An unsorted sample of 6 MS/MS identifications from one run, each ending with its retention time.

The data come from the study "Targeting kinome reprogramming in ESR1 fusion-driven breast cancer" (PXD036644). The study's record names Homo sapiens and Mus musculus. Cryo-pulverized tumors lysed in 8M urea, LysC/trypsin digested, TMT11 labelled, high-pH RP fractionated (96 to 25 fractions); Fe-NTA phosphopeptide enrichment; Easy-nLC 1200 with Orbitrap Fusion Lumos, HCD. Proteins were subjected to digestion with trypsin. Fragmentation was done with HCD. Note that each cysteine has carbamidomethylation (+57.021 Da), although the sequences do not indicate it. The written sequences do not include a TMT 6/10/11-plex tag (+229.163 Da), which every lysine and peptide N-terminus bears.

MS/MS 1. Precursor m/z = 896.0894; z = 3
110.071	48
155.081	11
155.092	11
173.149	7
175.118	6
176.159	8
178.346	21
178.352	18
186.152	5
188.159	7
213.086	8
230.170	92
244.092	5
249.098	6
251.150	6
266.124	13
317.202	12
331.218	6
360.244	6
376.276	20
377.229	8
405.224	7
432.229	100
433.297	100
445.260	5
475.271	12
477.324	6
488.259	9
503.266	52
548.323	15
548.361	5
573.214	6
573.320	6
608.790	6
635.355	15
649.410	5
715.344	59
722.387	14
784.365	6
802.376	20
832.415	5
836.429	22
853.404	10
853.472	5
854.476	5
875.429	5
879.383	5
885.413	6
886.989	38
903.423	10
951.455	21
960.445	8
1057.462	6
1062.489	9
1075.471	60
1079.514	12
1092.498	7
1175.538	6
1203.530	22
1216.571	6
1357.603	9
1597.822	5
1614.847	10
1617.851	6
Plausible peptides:
  SDAPDSTGDQPGLHQDNSSN[Deamidated]GK: 99%
Fragment annotation:
ion	m/z
b2	432.229
y2	433.297
intact tag	230.170
b9	1075.471
b5	715.344
b3	503.266
H immonium	110.071
b10	1203.530
y6	836.429
y7	951.455
y1	376.276
b6	802.376
y3	548.323
y4	635.355
y5	722.387
internal-HQ	266.124
y8	1079.514
a3	475.271
b1	317.202
internal-PG	155.081
b7	903.423
y8-NH3	1062.489
b12	1357.603
b8	960.445
internal-PD	213.086
internal-PGLH	405.224
y19²⁺	1092.498
b6-H2O	784.365
y9	1216.571
b9-H2O	1057.462
y9²⁺	608.790
internal-PDSTGD	573.214
a10	1175.538
internal-LH	251.150
b7-H2O	885.413
a7	875.429
internal-DQ	244.092
tR = 32.5 min

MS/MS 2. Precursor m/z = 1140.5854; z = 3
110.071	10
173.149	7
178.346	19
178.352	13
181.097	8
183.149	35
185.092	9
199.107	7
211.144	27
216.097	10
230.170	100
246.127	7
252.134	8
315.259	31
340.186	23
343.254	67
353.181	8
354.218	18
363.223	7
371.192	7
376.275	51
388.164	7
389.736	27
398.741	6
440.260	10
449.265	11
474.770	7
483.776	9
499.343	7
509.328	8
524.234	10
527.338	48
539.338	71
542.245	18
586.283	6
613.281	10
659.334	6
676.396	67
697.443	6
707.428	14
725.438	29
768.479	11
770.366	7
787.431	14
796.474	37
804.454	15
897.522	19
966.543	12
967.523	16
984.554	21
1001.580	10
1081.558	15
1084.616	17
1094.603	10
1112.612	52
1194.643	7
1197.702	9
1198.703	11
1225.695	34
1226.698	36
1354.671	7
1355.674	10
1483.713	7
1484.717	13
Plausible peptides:
  LPSPTATSQLPLESDAVECLNYQHYK: 99%
Fragment annotation:
ion	m/z
intact tag	230.170
y2	539.338
b1	343.254
y3	676.396
b9	1112.612
y1	376.275
b3	527.338
b6	796.474
b10 M+1	1226.698
internal-LP-CO	183.149
b10	1225.695
a1	315.259
b5	725.438
internal-LP	211.144
internal-PLE	340.186
b8	984.554
b7	897.522
internal-PLESD	542.245
a9	1084.616
y5	967.523
y4	804.454
y6	1081.558
b5-H2O	707.428
y4-NH3	787.431
y9 M+1	1484.717
b8-H2O	966.543
a6	768.479
a10 M+1	1198.703
b9-H2O	1094.603
y8 M+1	1355.674
internal-PLESDA	613.281
internal-SQ	216.097
H immonium	110.071
internal-PS	185.092
a10	1197.702
internal-PT-H2O	181.097
b3-H2O	509.328
a3	499.343
y9	1483.713
internal-CLN	388.164
internal-PT	199.107
y7	1194.643
y8	1354.671
internal-PTAT	371.192
internal-PTATSQ	586.283
a5	697.443
tR = 85.0 min

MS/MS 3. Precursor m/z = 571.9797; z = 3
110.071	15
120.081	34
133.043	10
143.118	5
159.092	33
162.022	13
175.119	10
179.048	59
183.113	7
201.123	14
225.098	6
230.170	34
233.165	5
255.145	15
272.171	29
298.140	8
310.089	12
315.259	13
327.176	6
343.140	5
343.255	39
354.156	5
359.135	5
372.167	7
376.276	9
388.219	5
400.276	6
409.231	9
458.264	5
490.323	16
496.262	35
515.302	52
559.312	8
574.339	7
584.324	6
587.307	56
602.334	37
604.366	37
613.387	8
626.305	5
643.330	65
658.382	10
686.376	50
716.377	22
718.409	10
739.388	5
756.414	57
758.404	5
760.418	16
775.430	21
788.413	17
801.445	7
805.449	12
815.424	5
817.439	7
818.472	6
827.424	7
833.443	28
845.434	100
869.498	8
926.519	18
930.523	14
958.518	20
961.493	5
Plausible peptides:
  LGDSWGILFSHPR: 99%
Fragment annotation:
ion	m/z
b6	845.434
y5	643.330
y6	756.414
b3	515.302
b1	343.255
b4	602.334
y4	496.262
F immonium	120.081
intact tag	230.170
W immonium	159.092
y2	272.171
b7	958.518
y8	926.519
b5	788.413
a5	760.418
H immonium	110.071
y2-NH3	255.145
a7	930.523
a1	315.259
y1	175.119
y3	409.231
y7	869.498
b6-H2O	827.424
a6	817.439
internal-FSH	372.167
a4	574.339
b2	400.276
b4-H2O	584.324
internal-SH	225.098
internal-FSH-H2O	354.156
y6-NH3	739.388
y5-NH3	626.305
tR = 84.3 min

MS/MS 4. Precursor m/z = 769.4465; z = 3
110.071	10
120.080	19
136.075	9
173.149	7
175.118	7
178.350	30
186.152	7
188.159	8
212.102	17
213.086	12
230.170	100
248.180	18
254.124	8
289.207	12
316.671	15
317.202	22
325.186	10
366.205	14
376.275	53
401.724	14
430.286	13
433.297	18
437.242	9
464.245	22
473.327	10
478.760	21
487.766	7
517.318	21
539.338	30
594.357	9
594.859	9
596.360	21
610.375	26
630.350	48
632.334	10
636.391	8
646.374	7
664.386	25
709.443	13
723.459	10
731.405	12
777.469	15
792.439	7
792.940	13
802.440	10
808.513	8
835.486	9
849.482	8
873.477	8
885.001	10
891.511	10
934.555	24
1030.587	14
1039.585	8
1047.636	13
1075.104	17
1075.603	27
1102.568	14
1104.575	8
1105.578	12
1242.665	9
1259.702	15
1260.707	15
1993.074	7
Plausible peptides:
  SLSFLNRPDLPNLAYK: 99%
Fragment annotation:
ion	m/z
intact tag	230.170
y1	376.275
b9²⁺	630.350
y2	539.338
y3	610.375
b4	664.386
y6	934.555
b1	317.202
b3	517.318
F immonium	120.080
b5	777.469
b9 M+1	1260.707
b9	1259.702
b7-NH3	1030.587
y7	1047.636
b12²⁺ M+1	792.940
b2	430.286
a1	289.207
b6	891.511
internal-LPN	325.186
y4	723.459
Y immonium	136.075
b9-NH3	1242.665
a4	636.391
b12²⁺	792.439
b4-H2O	646.374
tR = 85.7 min

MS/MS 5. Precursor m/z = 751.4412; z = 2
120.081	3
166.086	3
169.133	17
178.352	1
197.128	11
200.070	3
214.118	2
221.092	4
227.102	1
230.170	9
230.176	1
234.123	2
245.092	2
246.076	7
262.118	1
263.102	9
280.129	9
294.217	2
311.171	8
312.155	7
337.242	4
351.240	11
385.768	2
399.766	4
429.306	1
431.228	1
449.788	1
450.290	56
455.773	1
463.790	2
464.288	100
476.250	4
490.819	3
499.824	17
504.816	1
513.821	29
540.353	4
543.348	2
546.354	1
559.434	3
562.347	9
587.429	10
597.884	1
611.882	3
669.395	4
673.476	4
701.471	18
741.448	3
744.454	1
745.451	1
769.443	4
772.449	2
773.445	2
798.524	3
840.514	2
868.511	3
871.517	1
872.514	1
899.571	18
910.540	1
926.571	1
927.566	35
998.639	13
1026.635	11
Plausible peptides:
  KNPEVPVNF: 99%
Fragment annotation:
ion	m/z
b4²⁺	464.288
b4	927.566
b5²⁺	513.821
b2	701.471
a4	899.571
internal-VP-CO	169.133
a5	998.639
internal-VP	197.128
b5	1026.635
b1	587.429
intact tag	230.170
y2	280.129
b6²⁺	562.347
y2-NH3	263.102
internal-PVN	311.171
y4	476.250
a2	673.476
a1	559.434
F immonium	120.081
b3	798.524
b7²⁺	611.882
y1	166.086
internal-VN	214.118
y2-H2O	262.118
b5-H2O²⁺	504.816
internal-PE	227.102
b4-NH3²⁺	455.773
b4-NH3	910.540
tR = 62.7 min

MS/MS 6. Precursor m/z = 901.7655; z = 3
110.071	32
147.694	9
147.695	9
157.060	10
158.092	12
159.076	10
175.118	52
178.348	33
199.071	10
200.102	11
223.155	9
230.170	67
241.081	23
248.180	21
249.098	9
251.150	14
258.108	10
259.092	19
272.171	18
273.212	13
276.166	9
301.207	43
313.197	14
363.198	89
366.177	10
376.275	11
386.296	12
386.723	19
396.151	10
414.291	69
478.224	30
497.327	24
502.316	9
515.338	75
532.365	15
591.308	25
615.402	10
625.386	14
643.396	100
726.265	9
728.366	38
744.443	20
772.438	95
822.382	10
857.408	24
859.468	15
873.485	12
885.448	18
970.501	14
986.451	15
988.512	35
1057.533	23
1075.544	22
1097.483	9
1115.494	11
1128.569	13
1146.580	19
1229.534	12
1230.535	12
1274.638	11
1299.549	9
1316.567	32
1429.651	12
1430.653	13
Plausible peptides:
  ALTQEESSAQLSNEEEHLDSTR: 98%
Fragment annotation:
ion	m/z
b4	643.396
b5	772.438
y3	363.198
b3	515.338
b2	414.291
intact tag	230.170
y1	175.118
b1	301.207
y6	728.366
b7	988.512
H immonium	110.071
y11	1316.567
y4	478.224
y5	591.308
y7	857.408
b3-H2O	497.327
internal-EE-H2O	241.081
b8-H2O	1057.533
b8	1075.544
a5	744.443
internal-EE	259.092
b9	1146.580
y8	986.451
b7-H2O	970.501
internal-HL	251.150
b4-H2O	625.386
y12 M+1	1430.653
b9-H2O	1128.569
a1	273.212
y1-NH3	158.092
a2	386.296
y10 M+1	1230.535
y10	1229.534
y12	1429.651
y9	1115.494
internal-AQ	200.102
b10	1274.638
a4	615.402
internal-HLD	366.177
internal-QE	258.108
internal-EEH	396.151
internal-SA	159.076
y9-H2O	1097.483
y2	276.166
y11-NH3	1299.549
internal-HL-CO	223.155
tR = 47.9 min